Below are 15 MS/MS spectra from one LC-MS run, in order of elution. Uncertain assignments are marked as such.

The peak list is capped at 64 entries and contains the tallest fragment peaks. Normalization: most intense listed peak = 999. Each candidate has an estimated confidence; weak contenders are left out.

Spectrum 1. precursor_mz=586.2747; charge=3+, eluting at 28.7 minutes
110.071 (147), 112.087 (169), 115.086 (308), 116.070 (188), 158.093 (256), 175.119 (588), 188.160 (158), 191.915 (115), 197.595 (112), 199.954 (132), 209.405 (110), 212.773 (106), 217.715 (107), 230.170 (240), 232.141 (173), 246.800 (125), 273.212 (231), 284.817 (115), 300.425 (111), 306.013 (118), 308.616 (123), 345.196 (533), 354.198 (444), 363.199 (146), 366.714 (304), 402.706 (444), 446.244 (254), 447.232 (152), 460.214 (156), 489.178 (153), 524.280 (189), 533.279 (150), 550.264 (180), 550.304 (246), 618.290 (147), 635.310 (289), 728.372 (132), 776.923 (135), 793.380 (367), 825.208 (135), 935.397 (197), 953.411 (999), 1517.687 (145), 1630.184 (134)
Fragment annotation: 175.119 [y1 +R] | 232.141 [y2 +G] | 447.232 [y4 +SQ] | 635.310 [y6 +ST] | 793.380 [y8 +SA] | 953.411 [y9 +C(+57.02)] | 345.196 [b1 +(+229.16)-D] | 446.244 [b2 +T] | 533.279 [b3 +S] | 402.706 [b5^2 +RN(+0.98)] | 158.093 [y1-NH3] | 618.290 [y6-NH3] | 935.397 [y9-H2O] | 460.214 [internal TSRN(+0.98)] | 112.087 [R-NH3 immonium] | 230.170 [whole tag]
Peptide candidates:
1) (+229.16)-DTSRN(+0.98)C(+57.02)SASTSQGR	high
Elemental formula: C63[13C]4H114N23[15N]O29S
Calculated mass: 1755.8009 Da
Precursor neutral mass: 1755.802 Da
Stretches of unproven order: R4-N5, S7-A8, S9-T10, S11-Q12

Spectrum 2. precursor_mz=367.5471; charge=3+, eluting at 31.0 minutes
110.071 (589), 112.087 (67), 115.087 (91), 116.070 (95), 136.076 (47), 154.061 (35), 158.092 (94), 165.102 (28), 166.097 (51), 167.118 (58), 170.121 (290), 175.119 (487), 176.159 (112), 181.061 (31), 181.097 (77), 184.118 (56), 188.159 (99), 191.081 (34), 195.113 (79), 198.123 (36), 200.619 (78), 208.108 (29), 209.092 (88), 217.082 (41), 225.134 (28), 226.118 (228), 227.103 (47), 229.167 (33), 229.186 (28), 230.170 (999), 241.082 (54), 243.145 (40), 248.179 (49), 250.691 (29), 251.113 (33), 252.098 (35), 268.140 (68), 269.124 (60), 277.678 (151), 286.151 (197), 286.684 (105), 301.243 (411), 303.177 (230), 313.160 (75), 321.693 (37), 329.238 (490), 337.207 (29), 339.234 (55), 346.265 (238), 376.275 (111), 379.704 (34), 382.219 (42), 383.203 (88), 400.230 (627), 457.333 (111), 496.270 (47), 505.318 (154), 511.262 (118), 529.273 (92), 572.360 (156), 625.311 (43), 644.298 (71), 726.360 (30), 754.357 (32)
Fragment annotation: 175.119 [y1 +R] | 303.177 [y2 +Q] | 400.230 [y3 +P] | 200.619 [y3^2] | 529.273 [y4 +E] | 644.298 [y5 +D] | 457.333 [b2 +VK(+229.16)] | 229.167 [b2^2] | 572.360 [b3 +D] | 286.684 [b3^2] | 158.092 [y1-NH3] | 286.151 [y2-NH3] | 382.219 [y3-H2O] | 383.203 [y3-NH3] | 511.262 [y4-H2O] | 277.678 [b3-H2O^2] | 112.087 [R-NH3 immonium] | 230.170 [whole tag]
Peptide candidates:
1) VK(+229.16)DEPQR	high
Elemental formula: C44[13C]4H82N13[15N]O15
Calculated mass: 1099.6189 Da
Precursor neutral mass: 1099.619 Da
Stretches of unproven order: V1-K2

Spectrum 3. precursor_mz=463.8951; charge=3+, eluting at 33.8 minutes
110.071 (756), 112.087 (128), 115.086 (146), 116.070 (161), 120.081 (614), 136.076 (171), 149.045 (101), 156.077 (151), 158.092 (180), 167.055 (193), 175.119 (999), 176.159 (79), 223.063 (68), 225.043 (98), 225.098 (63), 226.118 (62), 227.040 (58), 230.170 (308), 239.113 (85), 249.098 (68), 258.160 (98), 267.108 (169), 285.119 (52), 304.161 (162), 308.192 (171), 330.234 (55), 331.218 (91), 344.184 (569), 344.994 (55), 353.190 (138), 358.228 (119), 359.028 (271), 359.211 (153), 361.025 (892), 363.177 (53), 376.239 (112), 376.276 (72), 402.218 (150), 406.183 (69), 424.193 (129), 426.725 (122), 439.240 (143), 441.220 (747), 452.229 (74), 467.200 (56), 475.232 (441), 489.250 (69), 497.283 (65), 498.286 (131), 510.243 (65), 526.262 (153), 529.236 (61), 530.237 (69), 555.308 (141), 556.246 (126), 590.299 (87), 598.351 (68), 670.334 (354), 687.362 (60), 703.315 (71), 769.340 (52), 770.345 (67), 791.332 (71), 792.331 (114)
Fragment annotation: 175.119 [y1 +R] | 304.161 [y2 +E] | 441.220 [y3 +H] | 556.246 [y4 +N(+0.98)] | 703.315 [y5 +F] | 359.211 [b1 +(+229.16)-E] | 258.160 [b2^2 +R] | 687.362 [b4 +GD] | 344.184 [b4^2] | 475.232 [b6^2 +FN(+0.98)] | 158.092 [y1-NH3] | 424.193 [y3-NH3] | 498.286 [b2-NH3] | 555.308 [b3-NH3] | 670.334 [b4-NH3] | 331.218 [a1] | 239.113 [internal HE-CO] | 249.098 [internal HE-H2O] | 267.108 [internal HE] | 110.071 [H immonium] | 112.087 [R-NH3 immonium] | 120.081 [F immonium] | 230.170 [whole tag]
Peptide candidates:
1) (+229.16)-ERGDFN(+0.98)HER	very high
Elemental formula: C55[13C]4H89N18[15N]O20
Calculated mass: 1388.6636 Da
Precursor neutral mass: 1388.663 Da
Stretches of unproven order: G3-D4

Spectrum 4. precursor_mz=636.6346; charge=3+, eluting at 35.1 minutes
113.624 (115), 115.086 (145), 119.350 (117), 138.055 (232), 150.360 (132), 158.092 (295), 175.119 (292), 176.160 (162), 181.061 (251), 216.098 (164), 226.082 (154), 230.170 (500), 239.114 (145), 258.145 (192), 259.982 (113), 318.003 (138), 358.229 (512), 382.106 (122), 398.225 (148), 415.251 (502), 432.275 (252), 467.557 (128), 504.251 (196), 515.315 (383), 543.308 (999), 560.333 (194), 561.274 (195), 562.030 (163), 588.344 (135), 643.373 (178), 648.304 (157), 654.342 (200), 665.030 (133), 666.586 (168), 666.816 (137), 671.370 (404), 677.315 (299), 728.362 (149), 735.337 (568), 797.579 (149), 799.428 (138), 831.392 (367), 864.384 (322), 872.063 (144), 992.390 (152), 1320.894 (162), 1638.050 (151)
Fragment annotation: 175.119 [y1 +R] | 504.251 [y5] | 561.274 [y6 +G] | 648.304 [y7 +S] | 735.337 [y8 +S] | 864.384 [y9 +E] | 358.229 [b1 +(+229.16)-Q] | 415.251 [b2 +G] | 543.308 [b3 +Q] | 671.370 [b4 +Q] | 799.428 [b5 +Q] | 158.092 [y1-NH3] | 398.225 [b2-NH3] | 654.342 [b4-NH3] | 515.315 [a3] | 643.373 [a4] | 216.098 [internal SQ] | 230.170 [whole tag]
Peptide candidates:
1) (+229.16)-QGQQQNMESSGSQGGR	very high
Elemental formula: C70[13C]4H123N26[15N]O30S
Calculated mass: 1906.8754 Da
Precursor neutral mass: 1906.882 Da
Stretches of unproven order: N6-M7, S12-G15

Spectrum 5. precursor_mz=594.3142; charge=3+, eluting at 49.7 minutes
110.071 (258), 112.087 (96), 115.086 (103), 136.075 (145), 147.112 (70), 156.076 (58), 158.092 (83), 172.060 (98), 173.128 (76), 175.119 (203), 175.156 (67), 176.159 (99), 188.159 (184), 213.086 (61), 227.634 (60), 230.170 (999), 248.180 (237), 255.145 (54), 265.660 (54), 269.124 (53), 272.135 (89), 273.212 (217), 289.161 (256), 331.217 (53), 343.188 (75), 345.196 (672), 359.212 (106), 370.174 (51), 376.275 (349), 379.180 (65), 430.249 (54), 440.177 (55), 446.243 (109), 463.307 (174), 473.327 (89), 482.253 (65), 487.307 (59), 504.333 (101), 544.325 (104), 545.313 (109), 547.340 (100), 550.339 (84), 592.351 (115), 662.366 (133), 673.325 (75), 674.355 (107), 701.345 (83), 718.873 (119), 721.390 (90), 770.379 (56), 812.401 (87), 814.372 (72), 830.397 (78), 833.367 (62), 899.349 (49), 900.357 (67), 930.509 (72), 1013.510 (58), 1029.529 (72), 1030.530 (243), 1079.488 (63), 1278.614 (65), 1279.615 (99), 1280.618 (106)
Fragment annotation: 376.275 [y1 +K(+229.16)] | 463.307 [y2 +S] | 592.351 [y3 +E] | 721.390 [y4 +E] | 718.873 [y10^2] | 345.196 [b1 +(+229.16)-N(+0.98)] | 446.243 [b2 +T] | 545.313 [b3 +V] | 674.355 [b4 +E] | 430.249 [y5-H2O^2] | 112.087 [R-NH3 immonium] | 230.170 [whole tag]
Peptide candidates:
1) (+229.16)-N(+0.98)TVETEREESK(+229.16)	very high
Elemental formula: C68[13C]8H127N17[15N]2O29
Calculated mass: 1779.9256 Da
Precursor neutral mass: 1779.921 Da
Stretches of unproven order: T5-R7

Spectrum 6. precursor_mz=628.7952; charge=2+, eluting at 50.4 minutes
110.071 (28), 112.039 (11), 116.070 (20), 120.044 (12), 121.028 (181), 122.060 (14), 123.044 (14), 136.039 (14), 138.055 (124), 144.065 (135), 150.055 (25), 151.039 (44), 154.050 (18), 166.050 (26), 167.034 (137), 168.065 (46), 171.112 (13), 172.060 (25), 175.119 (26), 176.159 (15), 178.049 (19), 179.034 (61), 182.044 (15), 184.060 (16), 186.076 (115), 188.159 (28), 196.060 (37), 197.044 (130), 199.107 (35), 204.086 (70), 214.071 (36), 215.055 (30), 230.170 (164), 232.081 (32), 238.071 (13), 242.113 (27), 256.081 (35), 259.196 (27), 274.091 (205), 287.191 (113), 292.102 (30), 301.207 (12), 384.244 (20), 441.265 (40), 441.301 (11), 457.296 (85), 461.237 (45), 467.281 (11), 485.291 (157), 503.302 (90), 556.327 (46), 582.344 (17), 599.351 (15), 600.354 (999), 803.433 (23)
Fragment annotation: none
Peptide candidates: none found
Precursor neutral mass: 1255.576 Da

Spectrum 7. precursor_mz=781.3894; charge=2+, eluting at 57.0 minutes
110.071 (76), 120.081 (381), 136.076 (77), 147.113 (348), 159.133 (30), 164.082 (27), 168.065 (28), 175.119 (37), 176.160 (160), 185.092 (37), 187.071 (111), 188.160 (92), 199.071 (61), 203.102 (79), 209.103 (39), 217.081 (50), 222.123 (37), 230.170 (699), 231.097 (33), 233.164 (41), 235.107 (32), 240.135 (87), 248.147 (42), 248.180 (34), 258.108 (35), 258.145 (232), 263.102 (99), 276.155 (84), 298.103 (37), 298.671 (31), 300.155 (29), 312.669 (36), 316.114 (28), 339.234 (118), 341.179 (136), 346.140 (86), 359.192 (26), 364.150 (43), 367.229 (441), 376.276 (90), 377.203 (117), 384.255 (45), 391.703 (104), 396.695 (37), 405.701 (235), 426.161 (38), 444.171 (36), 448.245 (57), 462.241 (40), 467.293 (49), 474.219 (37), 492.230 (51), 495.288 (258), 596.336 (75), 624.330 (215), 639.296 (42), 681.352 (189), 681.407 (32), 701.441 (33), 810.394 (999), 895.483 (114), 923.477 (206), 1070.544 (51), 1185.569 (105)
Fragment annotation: 175.119 [y1 +R] | 810.394 [y7] | 405.701 [y7^2] | 923.477 [y8 +I] | 462.241 [y8^2] | 1070.544 [y9 +F] | 1185.569 [y10 +D] | 377.203 [b1 +(+229.16)-M(+15.99)] | 492.230 [b2 +D] | 639.296 [b3 +F] | 396.695 [y7-H2O^2] | 474.219 [b2-H2O] | 120.081 [F immonium] | 230.170 [whole tag]
Peptide candidates:
1) (+229.16)-M(+15.99)DFIVAAS(+79.97)NLR	moderate
Precursor neutral mass: 1560.764 Da

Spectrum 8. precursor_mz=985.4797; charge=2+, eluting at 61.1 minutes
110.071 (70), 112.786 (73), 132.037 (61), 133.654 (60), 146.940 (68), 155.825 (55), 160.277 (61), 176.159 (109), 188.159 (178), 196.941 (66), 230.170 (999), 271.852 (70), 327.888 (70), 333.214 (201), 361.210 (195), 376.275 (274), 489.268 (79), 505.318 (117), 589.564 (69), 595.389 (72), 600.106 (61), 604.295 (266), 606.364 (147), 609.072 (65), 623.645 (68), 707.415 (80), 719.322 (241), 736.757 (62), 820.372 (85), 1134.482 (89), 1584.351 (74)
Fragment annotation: 376.275 [y1 +K(+229.16)] | 505.318 [y2 +E] | 606.364 [y3 +T] | 707.415 [y4 +T] | 361.210 [b1 +(+229.16)-M] | 489.268 [b2 +Q] | 604.295 [b3 +N(+0.98)] | 719.322 [b4 +D] | 820.372 [b5 +T] | 1134.482 [b8 +AEN] | 333.214 [a1] | 230.170 [whole tag]
Peptide candidates:
1) (+229.16)-MQN(+0.98)DTAENETTEK(+229.16)	very high
Elemental formula: C74[13C]8H134N18[15N]2O33S
Calculated mass: 1968.9352 Da
Precursor neutral mass: 1968.945 Da
Stretches of unproven order: A6-N8

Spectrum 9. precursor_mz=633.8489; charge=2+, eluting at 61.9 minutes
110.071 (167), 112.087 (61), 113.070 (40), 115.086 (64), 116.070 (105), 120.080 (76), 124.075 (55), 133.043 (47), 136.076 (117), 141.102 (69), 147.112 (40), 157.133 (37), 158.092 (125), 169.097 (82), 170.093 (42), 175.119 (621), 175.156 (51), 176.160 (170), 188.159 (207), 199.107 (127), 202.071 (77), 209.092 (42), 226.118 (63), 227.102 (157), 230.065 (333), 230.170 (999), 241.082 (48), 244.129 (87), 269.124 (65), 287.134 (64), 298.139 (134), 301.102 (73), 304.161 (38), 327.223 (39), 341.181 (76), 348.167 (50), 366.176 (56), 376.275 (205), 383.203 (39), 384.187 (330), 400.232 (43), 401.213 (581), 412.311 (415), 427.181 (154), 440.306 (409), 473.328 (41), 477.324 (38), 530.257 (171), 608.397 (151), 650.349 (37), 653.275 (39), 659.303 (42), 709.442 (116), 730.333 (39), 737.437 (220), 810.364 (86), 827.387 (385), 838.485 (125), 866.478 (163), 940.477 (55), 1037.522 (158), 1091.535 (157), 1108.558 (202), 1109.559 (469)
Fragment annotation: 175.119 [y1 +R] | 304.161 [y2 +E] | 401.213 [y3 +P] | 530.257 [y4 +E] | 659.303 [y5 +E] | 730.333 [y6 +A] | 827.387 [y7 +P] | 940.477 [y8 +L] | 327.223 [b1 +(+229.16)-P] | 440.306 [b2 +L] | 608.397 [b4 +PA] | 737.437 [b5 +E] | 866.478 [b6 +E] | 158.092 [y1-NH3] | 287.134 [y2-NH3] | 383.203 [y3-H2O] | 384.187 [y3-NH3] | 810.364 [y7-NH3] | 412.311 [a2] | 709.442 [a5] | 838.485 [a6] | 141.102 [internal PA-CO] | 169.097 [internal PA] | 199.107 [internal EP-CO] | 209.092 [internal EP-H2O] | 227.102 [internal EP] | 298.139 [internal PAE] | 427.181 [internal PAEE] | 653.275 [internal PAEEPE] | 112.087 [R-NH3 immonium] | 230.170 [whole tag]
Peptide candidates:
1) (+229.16)-PLPAEEPER	very high
Elemental formula: C53[13C]4H92N13[15N]O18
Calculated mass: 1265.6819 Da
Precursor neutral mass: 1265.683 Da
Stretches of unproven order: none

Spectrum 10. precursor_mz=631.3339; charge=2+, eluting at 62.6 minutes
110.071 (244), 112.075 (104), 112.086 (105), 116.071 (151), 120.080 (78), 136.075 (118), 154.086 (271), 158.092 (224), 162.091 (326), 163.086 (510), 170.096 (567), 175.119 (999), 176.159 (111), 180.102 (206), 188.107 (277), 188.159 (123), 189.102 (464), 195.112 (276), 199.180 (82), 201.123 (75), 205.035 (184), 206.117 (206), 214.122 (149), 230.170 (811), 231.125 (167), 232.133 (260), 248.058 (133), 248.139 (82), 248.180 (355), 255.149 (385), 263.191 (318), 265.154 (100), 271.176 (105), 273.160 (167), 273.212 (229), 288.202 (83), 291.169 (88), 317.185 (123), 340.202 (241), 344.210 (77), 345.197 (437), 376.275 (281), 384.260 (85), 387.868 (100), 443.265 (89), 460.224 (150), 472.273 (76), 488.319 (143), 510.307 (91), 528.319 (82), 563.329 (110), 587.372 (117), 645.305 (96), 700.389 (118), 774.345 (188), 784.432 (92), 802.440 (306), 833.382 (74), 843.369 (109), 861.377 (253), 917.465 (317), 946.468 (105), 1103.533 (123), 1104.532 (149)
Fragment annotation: 175.119 [y1 +R] | 288.202 [y2 +I] | 488.319 [y4 +SL] | 802.440 [y7 +QGE] | 917.465 [y8 +D] | 345.197 [b1 +(+229.16)-N(+0.98)] | 460.224 [b2 +D] | 645.305 [b4 +QG] | 774.345 [b5 +E] | 861.377 [b6 +S] | 158.092 [y1-NH3] | 271.176 [y2-NH3] | 384.260 [y3-NH3] | 784.432 [y7-H2O] | 843.369 [b6-H2O] | 833.382 [a6] | 112.086 [R-NH3 immonium] | 230.170 [whole tag]
Peptide candidates:
1) (+229.16)-N(+0.98)DQGESLIR	very high
Elemental formula: C49[13C]4H89N14[15N]O20
Calculated mass: 1260.6513 Da
Precursor neutral mass: 1260.653 Da
Stretches of unproven order: Q3-G4

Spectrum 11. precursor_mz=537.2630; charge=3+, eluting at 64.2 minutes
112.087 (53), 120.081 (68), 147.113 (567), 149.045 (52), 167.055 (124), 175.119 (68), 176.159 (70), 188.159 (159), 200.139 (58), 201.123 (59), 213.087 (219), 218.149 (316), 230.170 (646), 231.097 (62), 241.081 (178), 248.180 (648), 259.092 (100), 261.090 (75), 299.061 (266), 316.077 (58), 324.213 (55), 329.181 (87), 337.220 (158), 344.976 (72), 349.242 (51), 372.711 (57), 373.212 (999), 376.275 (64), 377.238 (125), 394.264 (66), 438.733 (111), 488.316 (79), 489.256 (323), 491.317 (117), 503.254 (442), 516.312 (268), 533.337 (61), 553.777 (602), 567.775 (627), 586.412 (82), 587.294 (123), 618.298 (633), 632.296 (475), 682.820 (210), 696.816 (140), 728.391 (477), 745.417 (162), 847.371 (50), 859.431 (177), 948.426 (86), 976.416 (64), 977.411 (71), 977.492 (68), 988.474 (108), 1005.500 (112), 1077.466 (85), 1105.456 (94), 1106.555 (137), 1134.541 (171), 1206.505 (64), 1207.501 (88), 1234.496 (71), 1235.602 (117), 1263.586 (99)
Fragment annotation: 438.733 [y5^2] | 1005.500 [y6 +E] | 503.254 [y6^2] | 1134.541 [y7 +E] | 567.775 [y7^2] | 1263.586 [y8 +E] | 632.296 [y8^2] | 859.431 [y5-NH3] | 988.474 [y6-NH3]
Peptide candidates:
1) (+229.16)-DEEEC(+57.02)NEPK(+229.16) selected as M+2	moderate
Precursor neutral mass: 1608.767 Da (M+2 peak)

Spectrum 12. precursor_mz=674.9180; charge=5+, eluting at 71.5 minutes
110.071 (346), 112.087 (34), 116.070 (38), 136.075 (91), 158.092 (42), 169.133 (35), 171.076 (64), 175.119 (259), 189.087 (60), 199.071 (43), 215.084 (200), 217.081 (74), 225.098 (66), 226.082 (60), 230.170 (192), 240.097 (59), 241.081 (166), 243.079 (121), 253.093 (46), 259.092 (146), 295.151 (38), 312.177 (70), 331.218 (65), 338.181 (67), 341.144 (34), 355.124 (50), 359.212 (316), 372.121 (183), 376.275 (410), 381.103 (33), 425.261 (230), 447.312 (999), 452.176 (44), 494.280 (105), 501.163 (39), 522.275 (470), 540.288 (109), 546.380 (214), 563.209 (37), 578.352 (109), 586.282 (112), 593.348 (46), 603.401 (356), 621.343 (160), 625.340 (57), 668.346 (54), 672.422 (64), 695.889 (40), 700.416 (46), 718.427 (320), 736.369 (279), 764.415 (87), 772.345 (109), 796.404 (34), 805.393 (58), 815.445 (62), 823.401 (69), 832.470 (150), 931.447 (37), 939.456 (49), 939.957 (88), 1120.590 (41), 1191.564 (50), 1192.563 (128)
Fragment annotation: 175.119 [y1 +R] | 312.177 [y2 +H] | 425.261 [y3 +L] | 540.288 [y4 +D] | 668.346 [y5 +Q] | 796.404 [y6 +Q] | 1120.590 [y9 +PVQ] | 939.456 [y15^2] | 359.212 [b1 +(+229.16)-E] | 522.275 [b2 +Y] | 621.343 [b3 +V] | 736.369 [b4 +N(+0.98)] | 823.401 [b5 +S] | 158.092 [y1-NH3] | 295.151 [y2-NH3] | 805.393 [b5-H2O] | 331.218 [a1] | 494.280 [a2] | 593.348 [a3] | 110.071 [H immonium] | 112.087 [R-NH3 immonium] | 136.075 [Y immonium] | 230.170 [whole tag] | 939.957 [y15^2 iso1]
Peptide candidates:
1) (+229.16)-EYVN(+0.98)STSEESHDEDEIRPVQQQDLHR	very high
Elemental formula: C137[13C]4H217N40[15N]O55
Calculated mass: 3369.5548 Da
Precursor neutral mass: 3369.554 Da
Stretches of unproven order: T6-H11, D12-R17, P18-Q20

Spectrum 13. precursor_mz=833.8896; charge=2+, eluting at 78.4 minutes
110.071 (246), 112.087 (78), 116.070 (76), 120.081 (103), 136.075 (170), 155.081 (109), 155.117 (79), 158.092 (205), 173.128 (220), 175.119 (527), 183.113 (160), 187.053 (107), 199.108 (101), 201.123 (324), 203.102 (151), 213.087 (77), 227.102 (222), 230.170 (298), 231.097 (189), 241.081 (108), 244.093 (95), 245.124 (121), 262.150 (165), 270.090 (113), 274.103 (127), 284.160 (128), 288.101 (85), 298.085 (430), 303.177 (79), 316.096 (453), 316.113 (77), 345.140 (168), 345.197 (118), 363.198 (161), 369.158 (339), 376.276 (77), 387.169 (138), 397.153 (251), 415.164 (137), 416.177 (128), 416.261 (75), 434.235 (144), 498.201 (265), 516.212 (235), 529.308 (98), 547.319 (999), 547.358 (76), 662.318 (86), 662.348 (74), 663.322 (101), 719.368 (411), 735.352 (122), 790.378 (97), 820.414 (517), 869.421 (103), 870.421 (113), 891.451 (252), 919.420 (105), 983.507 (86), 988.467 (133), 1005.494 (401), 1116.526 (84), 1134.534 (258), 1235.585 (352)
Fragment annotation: 175.119 [y1 +R] | 303.177 [y2 +Q] | 345.197 [b1 +(+229.16)-D] | 662.318 [b4 +TSE] | 1134.534 [b9] | 1235.585 [b10 +T] | 158.092 [y1-NH3] | 988.467 [b7-H2O] | 1116.526 [b9-H2O] | 112.087 [R-NH3 immonium] | 230.170 [whole tag]
Peptide candidates:
1) (+229.16)-DTSEMVNGATEQR	high
Elemental formula: C63[13C]4H112N19[15N]O27S
Calculated mass: 1665.7831 Da
Precursor neutral mass: 1665.765 Da
Stretches of unproven order: T2-E4, M5-A9

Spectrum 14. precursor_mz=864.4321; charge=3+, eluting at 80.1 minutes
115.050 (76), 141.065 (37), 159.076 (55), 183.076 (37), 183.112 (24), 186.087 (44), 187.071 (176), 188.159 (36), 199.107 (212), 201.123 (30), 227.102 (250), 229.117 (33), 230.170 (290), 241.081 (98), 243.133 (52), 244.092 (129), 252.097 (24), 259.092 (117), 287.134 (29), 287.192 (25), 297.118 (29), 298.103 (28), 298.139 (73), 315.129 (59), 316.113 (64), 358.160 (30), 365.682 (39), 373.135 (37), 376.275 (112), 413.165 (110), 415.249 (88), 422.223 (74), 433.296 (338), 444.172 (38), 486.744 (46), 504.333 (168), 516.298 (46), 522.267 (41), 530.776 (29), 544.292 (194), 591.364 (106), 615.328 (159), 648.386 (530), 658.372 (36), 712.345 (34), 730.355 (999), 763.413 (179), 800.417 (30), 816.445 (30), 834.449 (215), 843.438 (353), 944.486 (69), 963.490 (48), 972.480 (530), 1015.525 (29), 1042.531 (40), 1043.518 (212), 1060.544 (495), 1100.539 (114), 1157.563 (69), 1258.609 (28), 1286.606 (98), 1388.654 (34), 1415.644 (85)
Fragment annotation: 544.292 [b3 +(+229.16)-NEA] | 615.328 [b4 +A] | 730.355 [b5 +D] | 843.438 [b6 +I] | 972.480 [b7 +E] | 1043.518 [b8 +A] | 712.345 [b5-H2O] | 516.298 [a3] | 944.486 [a7] | 1015.525 [a8] | 358.160 [internal DIE] | 230.170 [whole tag]
Peptide candidates:
1) (+229.16)-NEAADIEATGAQVVDLLVSMC(+57.02)R	very low
2) (+229.16)-NEAADEIATGAQVVDLLVSMC(+57.02)R	very low
The peaks leave doubt about the order of one residue pair.
Precursor neutral mass: 2590.274 Da

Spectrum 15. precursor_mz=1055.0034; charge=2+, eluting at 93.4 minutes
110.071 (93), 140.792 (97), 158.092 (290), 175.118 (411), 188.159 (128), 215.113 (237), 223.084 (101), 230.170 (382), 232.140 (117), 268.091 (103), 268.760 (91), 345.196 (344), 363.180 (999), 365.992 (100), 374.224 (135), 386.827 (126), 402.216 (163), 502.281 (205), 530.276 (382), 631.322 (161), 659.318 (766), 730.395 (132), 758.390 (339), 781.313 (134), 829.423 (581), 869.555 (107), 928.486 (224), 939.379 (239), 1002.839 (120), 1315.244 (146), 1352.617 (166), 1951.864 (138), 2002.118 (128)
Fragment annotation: 175.118 [y1 +R] | 232.140 [y2 +G] | 363.180 [y3 +M] | 781.313 [y7] | 939.379 [y9 +AS] | 345.196 [b1 +(+229.16)-N(+0.98)] | 402.216 [b2 +G] | 530.276 [b3 +Q] | 659.318 [b4 +E] | 758.390 [b5 +V] | 829.423 [b6 +A] | 928.486 [b7 +V] | 158.092 [y1-NH3] | 215.113 [y2-NH3] | 374.224 [a2] | 502.281 [a3] | 631.322 [a4] | 730.395 [a5] | 230.170 [whole tag]
Peptide candidates:
1) (+229.16)-N(+0.98)GQEVAVLEASSSEDMGR	very high
Elemental formula: C82[13C]4H142N23[15N]O35S
Calculated mass: 2107.9895 Da
Precursor neutral mass: 2107.992 Da
Stretches of unproven order: L8-E9, A10-S11, S12-D15

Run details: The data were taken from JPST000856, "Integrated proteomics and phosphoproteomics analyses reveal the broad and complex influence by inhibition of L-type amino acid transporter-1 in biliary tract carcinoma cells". Sample from Homo sapiens. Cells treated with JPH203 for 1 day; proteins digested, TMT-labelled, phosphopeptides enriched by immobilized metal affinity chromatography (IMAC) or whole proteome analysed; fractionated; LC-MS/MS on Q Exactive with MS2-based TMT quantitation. Recorded for this sample: strain: KKU-100; material: biliary tract cancer cells; extract: whole proteome. The digestion used trypsin. Run on Q Exactive.